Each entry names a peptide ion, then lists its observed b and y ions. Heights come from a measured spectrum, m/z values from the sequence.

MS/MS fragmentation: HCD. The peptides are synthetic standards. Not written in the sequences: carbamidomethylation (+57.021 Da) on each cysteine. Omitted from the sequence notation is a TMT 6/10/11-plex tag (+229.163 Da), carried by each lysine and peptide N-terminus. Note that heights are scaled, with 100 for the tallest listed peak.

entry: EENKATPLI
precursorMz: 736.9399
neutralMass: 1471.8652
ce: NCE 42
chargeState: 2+
m/z,Abundance,assignment
566.324,100,b6^2
515.800,88,b5^2
480.282,59,b4^2
359.213,42,b1
488.255,37,b2
602.298,28,b3
245.186,21,y2
342.239,19,y3
671.393,17,b8^2
959.556,17,b4
1030.593,13,b5
614.851,10,b7^2
1131.641,6,b6
443.286,4,y4
1114.667,3,y8
871.581,2,y6
985.624,2,y7
132.102,1,y1

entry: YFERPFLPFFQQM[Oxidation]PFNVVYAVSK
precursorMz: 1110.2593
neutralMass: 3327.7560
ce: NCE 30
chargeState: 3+
m/z,Abundance,assignment
796.477,100,y5
895.545,79,y6
1352.778,65,y10
463.308,62,y2
915.482,62,b12^2
633.413,56,y4
989.000,56,b13^2
562.376,41,y3
1217.616,29,b17^2
376.276,26,y1
1108.656,26,y8
994.613,24,y7
1168.082,24,b16^2
1182.651,24,b7
851.453,21,b11^2
1267.151,18,b18^2
393.234,9,b1
669.345,9,b3
787.424,9,b10^2
825.446,9,b4
1348.682,9,b19^2
540.302,6,b2
591.829,6,b7^2
676.892,6,y10^2
750.410,6,y11^2
1204.140,6,y18^2
1384.201,6,b20^2
1499.813,6,y11
1701.899,6,b11
640.355,3,b8^2
713.890,3,b9^2

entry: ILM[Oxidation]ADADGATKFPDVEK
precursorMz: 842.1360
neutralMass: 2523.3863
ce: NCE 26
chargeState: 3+
m/z,Abundance,assignment
775.453,100,y10^2
604.387,67,y3
816.466,67,y5
343.254,33,b1
854.971,33,b12^2
868.485,33,y12^2
961.517,33,y14^2

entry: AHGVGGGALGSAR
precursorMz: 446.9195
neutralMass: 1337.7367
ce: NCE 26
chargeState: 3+
m/z,Abundance,assignment
745.395,100,y9
418.732,64,b8^2
248.147,62,b3^2
390.210,60,y4
383.214,52,b7^2
297.682,49,b4^2
495.288,48,b3
503.294,41,y5
326.192,33,b5^2
688.374,21,y8
354.703,20,b6^2
438.266,18,b2
631.352,16,y7
219.637,14,b2^2
475.274,13,b9^2
574.331,11,y6
594.356,10,b4
252.150,6,y5^2
333.188,6,y3
836.458,5,b8
175.119,3,y1
301.207,3,b1
422.735,3,y10^2
503.785,3,b10^2
651.378,3,b5
844.464,3,y10
373.201,2,y9^2
451.246,2,y11^2
708.399,2,b6
765.421,2,b7
901.485,2,y11
246.156,1,y2
287.669,1,y6^2

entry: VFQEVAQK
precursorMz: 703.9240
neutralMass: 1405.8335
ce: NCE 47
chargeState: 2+
m/z,Abundance,assignment
329.239,100,b1
376.276,47,y1
733.408,45,b4
476.307,40,b2
604.366,37,b3
575.371,27,y3
504.334,20,y2
832.477,11,b5
674.440,10,y4
803.482,4,y5
903.514,4,b6
931.541,2,y6
1078.609,2,y7